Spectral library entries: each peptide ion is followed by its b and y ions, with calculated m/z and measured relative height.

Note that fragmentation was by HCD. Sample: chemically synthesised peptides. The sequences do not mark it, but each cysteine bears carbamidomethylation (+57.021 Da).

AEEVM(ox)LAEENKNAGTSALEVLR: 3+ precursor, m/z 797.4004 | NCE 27
- 851.442 ... 100% [y16²⁺]
- 945.536 ... 77% [y9]
- 981.502 ... 74% [y18²⁺]
- 330.130 ... 73% [b3]
- 201.087 ... 72% [b2]
- 787.467 ... 57% [y7]
- 907.984 ... 56% [y17²⁺]
- 815.923 ... 44% [y15²⁺]
- 629.398 ... 43% [y5]
- 723.332 ... 35% [b13²⁺]
- 1095.557 ... 34% [y20²⁺]
- 516.314 ... 32% [y4]
- 700.435 ... 31% [y6]
- 429.198 ... 30% [b4]
- 1031.036 ... 29% [y19²⁺]
- 576.233 ... 27% [b5]
- 1016.573 ... 26% [y10]
- 888.515 ... 25% [y8]
- 689.317 ... 25% [b6]
- 760.355 ... 22% [b7]
- 751.402 ... 19% [y14²⁺]
- 1130.616 ... 17% [y11]
- 686.881 ... 17% [y13²⁺]
- 387.271 ... 14% [y3]
- 175.119 ... 12% [y1]
- 687.814 ... 11% [b12²⁺]

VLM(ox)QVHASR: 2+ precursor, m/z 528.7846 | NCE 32
- 470.247 ... 100% [y4]
- 422.708 ... 87% [y7²⁺]
- 479.250 ... 82% [y8²⁺]
- 697.374 ... 78% [y6]
- 844.409 ... 59% [y7]
- 569.315 ... 51% [y5]
- 213.160 ... 37% [b2]
- 333.188 ... 36% [y3]
- 488.254 ... 19% [b4]
- 360.195 ... 17% [b3]
- 262.151 ... 16% [y2]
- 175.119 ... 8% [y1]
- 587.322 ... 7% [b5]
- 957.493 ... 6% [y8]
- 724.381 ... 6% [b6]
- 795.418 ... 4% [b7]
- 349.191 ... 4% [y6²⁺]
- 285.161 ... 3% [y5²⁺]
- 235.627 ... 3% [y4²⁺]
- 882.450 ... 1% [b8]

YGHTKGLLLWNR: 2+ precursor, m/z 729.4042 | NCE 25
- 871.515 ... 100% [y7]
- 619.362 ... 98% [y10²⁺]
- 999.610 ... 49% [y8]
- 1100.657 ... 46% [y9]
- 459.199 ... 37% [b4]
- 358.151 ... 36% [b3]
- 587.294 ... 33% [b5]
- 647.873 ... 24% [y11²⁺]
- 475.241 ... 24% [y3]
- 701.409 ... 23% [y5]
- 175.119 ... 15% [y1]
- 983.567 ... 15% [b9]
- 588.325 ... 14% [y4]
- 870.483 ... 13% [b8]
- 757.399 ... 12% [b7]
- 814.493 ... 10% [y6]
- 550.832 ... 7% [y9²⁺]
- 1169.647 ... 7% [b10]
- 644.315 ... 7% [b6]
- 289.162 ... 7% [y2]

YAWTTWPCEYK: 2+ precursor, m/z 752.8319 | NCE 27
- 696.302 ... 100% [y5]
- 1084.477 ... 52% [y8]
- 983.429 ... 44% [y7]
- 882.381 ... 41% [y6]
- 235.108 ... 22% [b2]
- 1270.556 ... 19% [y9]
- 421.187 ... 15% [b3]
- 310.176 ... 10% [y2]
- 522.235 ... 10% [b4]
- 635.782 ... 10% [y9²⁺]
- 599.249 ... 5% [y4]
- 1341.593 ... 5% [y10]
- 147.113 ... 4% [y1]
- 623.282 ... 4% [b5]
- 439.219 ... 3% [y3]
- 1066.445 ... 2% [b8]
- 809.362 ... 2% [b6]
- 441.694 ... 1% [y6²⁺]
- 492.218 ... 1% [y7²⁺]
- 348.655 ... 1% [y5²⁺]
- 1195.488 ... 1% [b9]
- 671.300 ... 1% [y10²⁺]
- 542.742 ... 1% [y8²⁺]

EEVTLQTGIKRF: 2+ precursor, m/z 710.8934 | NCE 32
- 849.494 ... 100% [y7]
- 1063.626 ... 81% [y9]
- 721.436 ... 72% [y6]
- 259.092 ... 71% [b2]
- 962.578 ... 58% [y8]
- 620.388 ... 37% [y5]
- 532.317 ... 30% [y9²⁺]
- 581.851 ... 26% [y10²⁺]
- 1162.694 ... 23% [y10]
- 358.161 ... 17% [b3]
- 450.282 ... 14% [y3]
- 459.209 ... 14% [b4]
- 646.372 ... 13% [y11²⁺]
- 322.187 ... 13% [y2]
- 481.793 ... 12% [y8²⁺]
- 628.354 ... 8% [b11²⁺]
- 425.251 ... 7% [y7²⁺]
- 572.293 ... 5% [b5]
- 563.366 ... 4% [y4]
- 700.351 ... 1% [b6]
- 361.221 ... 1% [y6²⁺]
- 801.399 ... 1% [b7]
- 166.086 ... 1% [y1]
- 971.504 ... 1% [b9]

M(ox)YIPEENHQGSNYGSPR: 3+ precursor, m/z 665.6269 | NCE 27
- 786.345 ... 100% [y14²⁺]
- 424.190 ... 19% [b3]
- 842.887 ... 16% [y15²⁺]
- 311.106 ... 14% [b2]
- 837.385 ... 5% [y8]
- 965.444 ... 3% [y9]
- 673.298 ... 3% [y12²⁺]
- 924.419 ... 2% [y16²⁺]
- 737.819 ... 2% [y13²⁺]
- 608.776 ... 2% [y11²⁺]
- 416.225 ... 1% [y4]
- 1102.502 ... 1% [y10]
- 551.755 ... 1% [y10²⁺]
- 272.172 ... 1% [y2]
- 579.289 ... 1% [y5]
- 693.331 ... 1% [y6]
- 1216.545 ... 1% [y11]
- 1345.588 ... 1% [y12]
- 780.363 ... 1% [y7]
- 608.259 ... 1% [b10²⁺]
- 483.225 ... 1% [y9²⁺]
- 175.119 ... 1% [y1]

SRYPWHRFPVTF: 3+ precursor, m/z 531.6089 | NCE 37
- 166.086 ... 100% [y1]
- 492.252 ... 49% [b7²⁺]
- 565.786 ... 36% [b8²⁺]
- 267.134 ... 19% [y2]
- 407.204 ... 18% [b3]
- 663.846 ... 18% [b10²⁺]
- 614.312 ... 15% [b9²⁺]
- 244.140 ... 12% [b2]
- 690.336 ... 7% [b5]
- 827.395 ... 6% [b6]
- 714.370 ... 5% [b11²⁺]
- 414.201 ... 4% [b6²⁺]
- 766.425 ... 4% [y6]
- 903.484 ... 3% [y7]

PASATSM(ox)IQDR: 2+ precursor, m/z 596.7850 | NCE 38
- 169.097 ... 100% [b2]
- 175.119 ... 56% [y1]
- 256.129 ... 54% [b3]
- 1024.473 ... 37% [y9]
- 1095.510 ... 26% [y10]
- 866.404 ... 26% [y7]
- 765.356 ... 24% [y6]
- 531.289 ... 22% [y4]
- 418.204 ... 21% [y3]
- 937.441 ... 14% [y8]
- 290.146 ... 13% [y2]
- 327.166 ... 10% [b4]
- 678.324 ... 10% [y5]
- 428.214 ... 6% [b5]
- 383.182 ... 5% [y6²⁺]
- 433.705 ... 2% [y7²⁺]

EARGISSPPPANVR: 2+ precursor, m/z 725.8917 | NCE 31
- 661.370 ... 100% [y13²⁺]
- 750.426 ... 44% [y7]
- 701.358 ... 26% [b7]
- 175.119 ... 25% [y1]
- 1094.595 ... 23% [y11]
- 924.490 ... 17% [y9]
- 357.188 ... 15% [b3]
- 837.458 ... 9% [y8]
- 1276.664 ... 8% [b13]
- 653.373 ... 7% [y6]
- 399.709 ... 7% [b8²⁺]
- 1177.596 ... 6% [b12]
- 448.235 ... 6% [b9²⁺]
- 1063.553 ... 4% [b11]
- 625.852 ... 4% [y12²⁺]
- 556.320 ... 4% [y5]
- 527.294 ... 4% [b5]
- 895.463 ... 4% [b9]

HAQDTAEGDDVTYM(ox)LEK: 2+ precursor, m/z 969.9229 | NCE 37
- 209.103 ... 100% [b2]
- 1040.392 ... 26% [b10]
- 147.113 ... 22% [y1]
- 452.189 ... 21% [b4]
- 624.274 ... 20% [b6]
- 753.316 ... 20% [b7]
- 276.155 ... 14% [y2]
- 1139.460 ... 13% [b11]
- 553.237 ... 13% [b5]
- 925.365 ... 11% [b9]
- 389.239 ... 11% [y3]
- 536.275 ... 9% [y4]
- 620.757 ... 9% [b12²⁺]
- 1240.508 ... 8% [b12]
- 337.162 ... 7% [b3]